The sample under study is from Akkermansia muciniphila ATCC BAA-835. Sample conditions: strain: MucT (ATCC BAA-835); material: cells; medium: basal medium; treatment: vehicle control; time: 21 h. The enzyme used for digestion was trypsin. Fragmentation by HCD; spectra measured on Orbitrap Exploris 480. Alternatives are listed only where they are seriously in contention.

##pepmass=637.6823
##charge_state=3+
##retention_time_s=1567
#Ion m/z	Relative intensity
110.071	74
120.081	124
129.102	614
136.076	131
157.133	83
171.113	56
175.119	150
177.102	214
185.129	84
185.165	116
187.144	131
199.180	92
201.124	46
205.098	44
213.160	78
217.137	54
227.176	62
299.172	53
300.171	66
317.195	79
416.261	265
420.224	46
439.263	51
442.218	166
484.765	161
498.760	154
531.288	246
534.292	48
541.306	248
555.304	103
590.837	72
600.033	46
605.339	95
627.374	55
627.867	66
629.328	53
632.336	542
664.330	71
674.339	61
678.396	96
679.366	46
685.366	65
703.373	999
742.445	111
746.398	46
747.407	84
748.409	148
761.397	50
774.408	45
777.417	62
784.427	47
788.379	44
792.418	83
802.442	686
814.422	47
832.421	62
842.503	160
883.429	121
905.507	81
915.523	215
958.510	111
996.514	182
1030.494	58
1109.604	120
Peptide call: GFKSGKYDILVATDVAAR [0.99]
Modifications: none; Chemical formula: C86H139N23O26; Mass error: -0.6 ppm; Order not shown by the fragments: G1-F2, K3-S4, G5-K6, Y7-D8
What each peak is: 703.373 is y_7; 802.442 is y_8; 632.336 is y_6; 416.261 is y_4; 531.288 is y_5; 915.523 is y_9; 177.102 is a_2; 996.514 is b_9; 442.218 is b_8^2; 498.760 is b_9^2; 175.119 is y_1; 136.076 is imm Y; 120.081 is imm F; 883.429 is b_8; 1109.604 is b_10; 185.165 is internal-LV-28; 555.304 is b_10^2; 605.339 is b_6; 199.180 is internal-IL-28; 317.195 is y_3; 213.160 is internal-LV; 685.366 is y_7-18; 227.176 is internal-IL; 171.113 is internal-VA; 784.427 is y_8-18; 420.224 is b_4; 205.098 is b_2